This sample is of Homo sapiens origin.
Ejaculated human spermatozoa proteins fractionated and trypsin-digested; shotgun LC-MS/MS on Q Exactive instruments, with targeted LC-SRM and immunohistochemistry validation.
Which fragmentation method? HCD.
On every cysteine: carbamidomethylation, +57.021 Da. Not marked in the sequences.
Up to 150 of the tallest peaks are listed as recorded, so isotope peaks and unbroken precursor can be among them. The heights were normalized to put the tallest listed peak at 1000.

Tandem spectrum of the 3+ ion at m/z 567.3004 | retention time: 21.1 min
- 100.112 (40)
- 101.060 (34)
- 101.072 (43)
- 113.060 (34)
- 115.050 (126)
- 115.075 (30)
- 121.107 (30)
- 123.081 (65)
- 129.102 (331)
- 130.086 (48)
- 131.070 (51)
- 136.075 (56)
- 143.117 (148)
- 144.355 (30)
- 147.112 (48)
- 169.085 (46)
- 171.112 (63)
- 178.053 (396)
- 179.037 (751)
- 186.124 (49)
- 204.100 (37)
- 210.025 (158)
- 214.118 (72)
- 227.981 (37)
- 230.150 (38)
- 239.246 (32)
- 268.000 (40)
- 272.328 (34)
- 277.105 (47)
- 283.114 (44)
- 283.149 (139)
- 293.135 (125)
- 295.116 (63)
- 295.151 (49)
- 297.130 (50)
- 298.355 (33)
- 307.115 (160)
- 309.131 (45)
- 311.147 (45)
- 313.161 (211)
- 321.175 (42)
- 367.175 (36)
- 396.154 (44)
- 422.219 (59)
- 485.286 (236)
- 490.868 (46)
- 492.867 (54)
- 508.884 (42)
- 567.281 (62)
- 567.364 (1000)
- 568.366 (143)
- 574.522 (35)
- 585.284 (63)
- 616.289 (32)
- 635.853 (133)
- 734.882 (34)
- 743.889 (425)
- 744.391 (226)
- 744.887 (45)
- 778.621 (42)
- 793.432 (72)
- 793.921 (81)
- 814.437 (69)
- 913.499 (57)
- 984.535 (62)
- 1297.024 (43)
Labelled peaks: 147.112 -> y1, 321.175 -> y3, 422.219 -> y4, 585.284 -> y5, 814.437 -> y7, 913.499 -> y8, 984.535 -> y9, 635.853 -> y12^2, 743.889 -> y14^2, 793.432 -> y15^2, 115.050 -> b1, 214.118 -> b2, 129.102 -> y1-18, 130.086 -> y1-17, 734.882 -> y14-18^2, 186.124 -> a2, 136.075 -> Y immonium, 744.391 -> y14^2+i, 744.887 -> y14^2+2i
Candidate sequences:
1. (+43.01)-AVSEGTKAVTKYTSSK (near certain)
Precursor mass error: +0.3 ppm